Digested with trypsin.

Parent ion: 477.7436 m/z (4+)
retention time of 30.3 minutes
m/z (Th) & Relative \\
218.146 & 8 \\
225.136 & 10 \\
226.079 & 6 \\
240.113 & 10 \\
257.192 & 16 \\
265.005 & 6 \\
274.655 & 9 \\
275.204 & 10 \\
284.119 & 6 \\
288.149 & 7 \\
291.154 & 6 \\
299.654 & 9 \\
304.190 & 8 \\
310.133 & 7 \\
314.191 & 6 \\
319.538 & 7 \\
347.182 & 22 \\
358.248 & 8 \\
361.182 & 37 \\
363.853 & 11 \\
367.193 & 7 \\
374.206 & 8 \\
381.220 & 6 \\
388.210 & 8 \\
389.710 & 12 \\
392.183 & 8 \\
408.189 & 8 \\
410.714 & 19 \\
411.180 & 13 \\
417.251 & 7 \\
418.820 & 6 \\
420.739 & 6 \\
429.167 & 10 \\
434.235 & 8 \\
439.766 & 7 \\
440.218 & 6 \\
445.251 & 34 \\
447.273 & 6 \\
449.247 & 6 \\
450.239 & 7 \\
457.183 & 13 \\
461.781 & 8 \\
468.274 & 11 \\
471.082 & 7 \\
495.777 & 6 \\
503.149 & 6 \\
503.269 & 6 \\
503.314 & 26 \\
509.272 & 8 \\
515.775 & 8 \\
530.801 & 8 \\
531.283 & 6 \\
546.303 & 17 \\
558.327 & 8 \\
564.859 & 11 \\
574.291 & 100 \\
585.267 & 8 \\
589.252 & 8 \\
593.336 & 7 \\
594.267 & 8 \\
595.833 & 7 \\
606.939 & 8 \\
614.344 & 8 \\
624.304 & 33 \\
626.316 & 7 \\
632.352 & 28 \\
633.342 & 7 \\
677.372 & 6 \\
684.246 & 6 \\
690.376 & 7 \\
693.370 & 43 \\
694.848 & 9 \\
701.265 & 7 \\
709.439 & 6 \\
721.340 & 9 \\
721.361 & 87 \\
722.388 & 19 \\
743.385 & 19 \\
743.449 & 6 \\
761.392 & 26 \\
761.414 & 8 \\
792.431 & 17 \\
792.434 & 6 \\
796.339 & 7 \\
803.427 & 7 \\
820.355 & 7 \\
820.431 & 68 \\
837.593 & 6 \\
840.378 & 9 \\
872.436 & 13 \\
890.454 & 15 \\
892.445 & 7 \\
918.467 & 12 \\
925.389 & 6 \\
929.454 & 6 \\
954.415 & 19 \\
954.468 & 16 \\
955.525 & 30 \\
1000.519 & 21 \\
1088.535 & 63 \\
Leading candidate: PPLHEFVPTEEEDIKK [0.99]
PTMs: none
Elemental formula: C87H134N20O28
Monoisotopic mass: 1906.9676 Da
Precursor mass error: -11.7 ppm
Intensity explained: 47%
Cleavages seen: 9 of 15
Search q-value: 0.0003
Neutral mass: 1906.945 Da
Order taken from the database: P1-H4, P8-T9, D13-I14
Interpreted peaks:
mz,ion
574.291,b5
721.361,b6
820.431,b7
1088.535,y9
361.182,b6^2+
445.251,b4
624.304,internal PLHEF
632.352,y5
503.314,y4
761.392,y6
1000.519,b9-H2O
410.714,b7^2+
743.385,y6-H2O
792.431,a7
257.192,y2-H2O
890.454,y7
872.436,y7-H2O
275.204,y2
614.344,y5-H2O
450.239,b8-H2O^2+